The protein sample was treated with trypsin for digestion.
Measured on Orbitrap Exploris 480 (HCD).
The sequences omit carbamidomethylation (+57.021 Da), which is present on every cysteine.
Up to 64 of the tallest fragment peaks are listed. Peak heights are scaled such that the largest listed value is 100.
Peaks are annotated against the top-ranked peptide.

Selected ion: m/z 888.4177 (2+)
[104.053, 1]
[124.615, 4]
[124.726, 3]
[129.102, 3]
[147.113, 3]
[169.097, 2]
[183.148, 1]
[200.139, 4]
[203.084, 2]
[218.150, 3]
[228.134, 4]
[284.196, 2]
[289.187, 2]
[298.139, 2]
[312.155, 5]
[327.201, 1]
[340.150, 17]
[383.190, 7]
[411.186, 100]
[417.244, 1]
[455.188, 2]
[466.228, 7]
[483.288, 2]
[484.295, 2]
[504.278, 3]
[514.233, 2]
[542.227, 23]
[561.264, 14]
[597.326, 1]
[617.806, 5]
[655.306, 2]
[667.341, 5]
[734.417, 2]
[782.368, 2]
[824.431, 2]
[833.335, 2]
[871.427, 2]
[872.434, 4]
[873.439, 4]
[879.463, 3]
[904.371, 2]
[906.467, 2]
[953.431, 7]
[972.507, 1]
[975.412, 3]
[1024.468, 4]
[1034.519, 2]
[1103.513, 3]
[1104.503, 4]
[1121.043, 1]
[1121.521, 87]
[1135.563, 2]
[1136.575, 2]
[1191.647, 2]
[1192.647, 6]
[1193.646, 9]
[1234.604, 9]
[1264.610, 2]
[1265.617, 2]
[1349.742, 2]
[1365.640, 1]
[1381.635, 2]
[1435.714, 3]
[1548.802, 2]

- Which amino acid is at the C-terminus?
  Lysine, written K.

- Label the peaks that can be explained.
  imm M	104.053
y1-H2O	129.102
y1	147.113
int(PA)	169.097
y2-H2O	200.139
int(AM)	203.084
y2	218.150
y3	289.187
a3	312.155
b3	340.150
a4	383.190
b4	411.186
y4	417.244
int(PAGND)	455.188
y5	504.278
a5	514.233
b5	542.227
y11^2	561.264
y12^2	617.806
b6	655.306
y6	667.341
y7	782.368
y9	953.431
y10	1024.468
y11-H2O	1103.513
y11-NH3	1104.503
y11	1121.521
y12	1234.604
y13	1365.640

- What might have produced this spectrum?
  (pyro)-QDIAMLPAGNDYSQAAK
Confidence in the match: near certain